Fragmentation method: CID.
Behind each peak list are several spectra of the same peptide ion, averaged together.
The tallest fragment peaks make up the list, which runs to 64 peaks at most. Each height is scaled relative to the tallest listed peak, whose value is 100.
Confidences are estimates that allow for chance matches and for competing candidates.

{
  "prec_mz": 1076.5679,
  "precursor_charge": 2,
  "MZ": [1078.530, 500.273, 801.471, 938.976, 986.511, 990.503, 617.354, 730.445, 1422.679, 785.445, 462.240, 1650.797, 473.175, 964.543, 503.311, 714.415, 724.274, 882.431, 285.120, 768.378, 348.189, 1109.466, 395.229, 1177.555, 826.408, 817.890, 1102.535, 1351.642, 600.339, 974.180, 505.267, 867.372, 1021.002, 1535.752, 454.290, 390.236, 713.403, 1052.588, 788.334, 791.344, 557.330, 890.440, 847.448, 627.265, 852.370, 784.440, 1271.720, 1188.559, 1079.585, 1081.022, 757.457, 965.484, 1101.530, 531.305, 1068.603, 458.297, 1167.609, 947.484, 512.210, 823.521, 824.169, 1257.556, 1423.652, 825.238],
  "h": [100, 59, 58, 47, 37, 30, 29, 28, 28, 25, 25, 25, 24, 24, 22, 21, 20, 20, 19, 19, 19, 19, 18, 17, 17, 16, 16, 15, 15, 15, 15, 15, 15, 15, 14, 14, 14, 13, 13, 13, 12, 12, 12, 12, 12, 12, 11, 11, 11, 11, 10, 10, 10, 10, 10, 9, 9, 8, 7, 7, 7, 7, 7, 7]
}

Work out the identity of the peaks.
500.273 y4 | 986.511 y8 | 1101.530 y9 | 1188.559 y10 | 1351.642 y11 | 1422.679 y12 | 1535.752 y13 | 768.378 y13^2 | 390.236 b3 | 503.311 b4 | 617.354 b5 | 730.445 b6 | 801.471 b7 | 964.543 b8 | 600.339 b5-NH3 | 713.403 b6-NH3 | 784.440 b7-NH3 | 947.484 b8-NH3 | 817.890 b14-H2O^2 | 348.189 internal IAY | 454.290 internal LLNI

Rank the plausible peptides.
LYLLNIAYSDTQEKPLDR
Match confidence: secure

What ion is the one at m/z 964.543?
The ion observed at m/z 964.543 is b8. It represents the first 8 residues (LYLLNIAY), charge 1+.

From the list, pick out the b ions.
b3, b4, b5, b6, b7 and b8.